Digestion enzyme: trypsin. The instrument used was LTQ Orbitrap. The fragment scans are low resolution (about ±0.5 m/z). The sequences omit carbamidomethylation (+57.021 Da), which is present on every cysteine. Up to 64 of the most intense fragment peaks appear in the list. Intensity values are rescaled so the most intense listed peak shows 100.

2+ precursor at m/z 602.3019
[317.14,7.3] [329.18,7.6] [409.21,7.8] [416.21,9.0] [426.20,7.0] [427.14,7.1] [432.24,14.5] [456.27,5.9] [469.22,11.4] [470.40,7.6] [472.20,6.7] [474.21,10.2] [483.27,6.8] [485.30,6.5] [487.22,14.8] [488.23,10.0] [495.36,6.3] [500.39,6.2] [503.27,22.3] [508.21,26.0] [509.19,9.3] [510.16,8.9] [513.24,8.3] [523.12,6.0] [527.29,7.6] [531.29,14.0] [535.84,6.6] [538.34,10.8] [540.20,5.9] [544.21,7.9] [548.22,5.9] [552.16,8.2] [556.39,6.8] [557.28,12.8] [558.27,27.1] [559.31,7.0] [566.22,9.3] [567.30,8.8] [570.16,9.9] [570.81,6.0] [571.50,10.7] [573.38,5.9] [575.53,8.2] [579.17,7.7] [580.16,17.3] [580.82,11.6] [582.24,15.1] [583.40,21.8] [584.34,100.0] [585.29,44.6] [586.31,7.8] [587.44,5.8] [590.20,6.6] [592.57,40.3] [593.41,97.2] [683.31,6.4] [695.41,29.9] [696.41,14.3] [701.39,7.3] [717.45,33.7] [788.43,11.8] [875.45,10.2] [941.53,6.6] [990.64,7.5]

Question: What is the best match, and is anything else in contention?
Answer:
1. AAADSALATDAAR	85%
2. AAADSALTADAAR	10%

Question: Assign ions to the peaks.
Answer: 593.41 [prec-H2O++], 717.45 [y7], 582.24 [b7-H2O], 487.22 [b6], 432.24 [y4], 531.29 [y11++], 788.43 [y8], 469.22 [b6-H2O], 875.45 [y9], 416.21 [b5], 329.18 [b4], 317.14 [y3]

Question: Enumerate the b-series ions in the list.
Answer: b4, b5 and b6.